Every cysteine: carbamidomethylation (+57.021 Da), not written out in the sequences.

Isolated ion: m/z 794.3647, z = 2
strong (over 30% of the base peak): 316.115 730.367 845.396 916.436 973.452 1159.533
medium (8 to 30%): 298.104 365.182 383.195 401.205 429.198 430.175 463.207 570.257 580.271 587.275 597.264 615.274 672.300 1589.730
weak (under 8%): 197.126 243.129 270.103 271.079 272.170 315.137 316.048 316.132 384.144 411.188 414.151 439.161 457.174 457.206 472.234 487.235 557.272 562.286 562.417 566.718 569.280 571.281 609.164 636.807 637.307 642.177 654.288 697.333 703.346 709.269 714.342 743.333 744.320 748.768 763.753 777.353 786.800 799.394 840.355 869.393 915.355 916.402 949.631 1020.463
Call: EGEIWGADPAVQCR (99%)
Backbone bonds with an ion: 7 of 13 | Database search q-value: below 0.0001 | From protein: Cell division protein DipI (dipI, A0A0H3CDB6) | Neutral mass: 1586.715 Da
Matched peaks: 463.207 = y3 | 730.367 = y6 | 845.396 = y7 | 916.436 = y8 | 973.452 = y9 | 487.235 = y9^2 | 1159.533 = y10 | 580.271 = y10^2 | 636.807 = y11^2 | 316.115 = b3 | 429.198 = b4 | 615.274 = b5 | 672.300 = b6 | 743.333 = b7 | 298.104 = b3-18 | 411.188 = b4-18 | 597.264 = b5-18 | 654.288 = b6-18 | 840.355 = b8-18 | 401.205 = a4 | 383.195 = int DPAV | 430.175 = int WGAD | 637.307 = y11^2 iso1

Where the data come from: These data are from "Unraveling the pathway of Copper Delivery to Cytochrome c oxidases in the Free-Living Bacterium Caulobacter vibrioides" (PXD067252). The sample originates from Caulobacter vibrioides NA1000. Conditions of this sample: strain: NA1000; material: whole cells. Proteolysis was carried out with trypsin. Instrument: timsTOF Pro.